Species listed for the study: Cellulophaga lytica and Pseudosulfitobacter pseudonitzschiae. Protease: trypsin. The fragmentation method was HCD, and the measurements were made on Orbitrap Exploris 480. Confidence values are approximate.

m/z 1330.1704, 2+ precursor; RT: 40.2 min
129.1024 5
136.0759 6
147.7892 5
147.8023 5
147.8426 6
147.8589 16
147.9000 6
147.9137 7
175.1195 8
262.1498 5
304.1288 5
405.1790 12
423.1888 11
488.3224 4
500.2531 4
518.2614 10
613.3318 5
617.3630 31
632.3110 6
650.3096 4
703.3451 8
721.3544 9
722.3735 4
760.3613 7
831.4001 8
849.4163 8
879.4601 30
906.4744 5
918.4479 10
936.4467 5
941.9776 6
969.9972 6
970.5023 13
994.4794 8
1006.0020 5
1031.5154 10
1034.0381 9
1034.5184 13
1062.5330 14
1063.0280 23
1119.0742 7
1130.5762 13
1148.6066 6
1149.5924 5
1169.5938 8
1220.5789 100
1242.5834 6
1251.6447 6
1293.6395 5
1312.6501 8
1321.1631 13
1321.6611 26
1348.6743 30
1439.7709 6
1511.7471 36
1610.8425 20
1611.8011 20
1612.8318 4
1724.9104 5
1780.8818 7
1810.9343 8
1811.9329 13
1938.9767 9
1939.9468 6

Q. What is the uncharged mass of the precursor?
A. It is 2658.326 Da, since (m/z − 1.00728) × 2 gives that value.

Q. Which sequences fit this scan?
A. ASYTLGGAGASIVYKPEDFDELLSR
Est. probability: 0.99

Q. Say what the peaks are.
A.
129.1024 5 none
136.0759 6 Y immonium
147.7892 5 none
147.8023 5 none
147.8426 6 none
147.8589 16 none
147.9000 6 none
147.9137 7 none
175.1195 8 y(1)
262.1498 5 y(2)
304.1288 5 b(3)-H2O
405.1790 12 b(4)-H2O
423.1888 11 b(4)
488.3224 4 y(4)
500.2531 4 none
518.2614 10 b(5)-H2O
613.3318 5 none
617.3630 31 y(5)
632.3110 6 b(7)-H2O
650.3096 4 b(7)
703.3451 8 b(8)-H2O
721.3544 9 b(8)
722.3735 4 none
760.3613 7 b(9)-H2O
831.4001 8 b(10)-H2O
849.4163 8 b(10)
879.4601 30 y(7)
906.4744 5 none
918.4479 10 b(11)-H2O
936.4467 5 b(11)
941.9776 6 none
969.9972 6 y(17)++
970.5023 13 y(17)++ M+1
994.4794 8 y(8)
1006.0020 5 none
1031.5154 10 b(12)-H2O
1034.0381 9 y(19)++
1034.5184 13 none
1062.5330 14 y(20)++
1063.0280 23 y(20)++ M+1
1119.0742 7 y(21)++
1130.5762 13 b(13)-H2O
1148.6066 6 b(13)
1149.5924 5 none
1169.5938 8 y(22)++
1220.5789 100 y(10)
1242.5834 6 none
1251.6447 6 none
1293.6395 5 b(14)-H2O
1312.6501 8 none
1321.1631 13 prec-H2O++
1321.6611 26 prec-NH3++
1348.6743 30 y(11)
1439.7709 6 b(15)
1511.7471 36 y(12)
1610.8425 20 none
1611.8011 20 none
1612.8318 4 none
1724.9104 5 none
1780.8818 7 b(18)
1810.9343 8 y(15)
1811.9329 13 y(15) M+1
1938.9767 9 y(17)
1939.9468 6 none

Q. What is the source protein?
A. Carbamoyl-phosphate synthase, large subunit (Celly_0164, F0RGH4, Cellulophaga lytica), residues 171 to 195.

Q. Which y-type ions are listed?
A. y1, y2, y4, y5, y7, y8, y10, y11, y12, y15, y17, y19, y20, y21 and y22.

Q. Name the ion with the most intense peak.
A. The m/z 1220.5789 peak is y(10), meaning the last 10 residues (PEDFDELLSR), charge 1+.